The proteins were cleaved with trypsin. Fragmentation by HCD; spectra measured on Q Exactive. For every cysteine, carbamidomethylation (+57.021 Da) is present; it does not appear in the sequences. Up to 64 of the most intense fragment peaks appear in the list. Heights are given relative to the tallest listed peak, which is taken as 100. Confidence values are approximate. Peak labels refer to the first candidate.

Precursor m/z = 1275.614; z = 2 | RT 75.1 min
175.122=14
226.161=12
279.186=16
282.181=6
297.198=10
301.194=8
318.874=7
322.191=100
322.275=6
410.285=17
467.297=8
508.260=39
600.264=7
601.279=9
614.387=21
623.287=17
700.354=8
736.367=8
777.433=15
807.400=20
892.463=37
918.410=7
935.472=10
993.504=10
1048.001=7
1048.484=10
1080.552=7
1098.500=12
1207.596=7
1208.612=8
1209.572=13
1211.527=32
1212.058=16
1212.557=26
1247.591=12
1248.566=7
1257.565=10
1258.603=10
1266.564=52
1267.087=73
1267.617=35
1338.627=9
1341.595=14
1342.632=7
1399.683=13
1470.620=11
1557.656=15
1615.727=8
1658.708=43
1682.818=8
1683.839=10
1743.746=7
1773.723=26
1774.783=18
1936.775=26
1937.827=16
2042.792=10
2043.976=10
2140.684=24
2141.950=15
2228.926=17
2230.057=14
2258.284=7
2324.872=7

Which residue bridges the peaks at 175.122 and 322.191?
Gap of 147.069 observed, consistent with residue mass 147.068 for phenylalanine (F).

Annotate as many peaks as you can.
  175.122 y(1)
  322.191 y(2)
  508.260 y(4)
  623.287 y(5)
  736.367 y(6)
  807.400 y(7)
  935.472 y(8)
  1098.500 y(9)
  1212.557 y(10)
  1341.595 y(11)
  1557.656 y(13)
  1658.708 y(14)
  1773.723 y(15)
  1211.527 y(21)²⁺
  297.198 b(3)
  467.297 b(5)
  777.433 b(7)
  892.463 b(8)
  993.504 b(9)
  1080.552 b(10)
  1209.572 b(11)
  1338.627 b(12)
  1615.727 b(14)
  279.186 b(3)-H2O
  1048.484 b(19)-H2O²⁺
  1266.564 precursor-H2O²⁺
  1267.087 precursor-NH3²⁺
  282.181 int. PAL

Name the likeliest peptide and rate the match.
KPALGFYDTSEENYQALDADFR (confidence 99%)

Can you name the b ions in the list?
b3, b5, b7, b8, b9, b10, b11, b12 and b14.

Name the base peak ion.
That's y(2) at m/z 322.191, in other words the last 2 residues (FR), charge 1+.

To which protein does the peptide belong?
Cell division cycle 5-like protein (CDC5L, Q99459), residues 219 to 240.

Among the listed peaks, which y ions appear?
y1, y2, y4, y5, y6, y7, y8, y9, y10, y11, y13, y14, y15 and y21.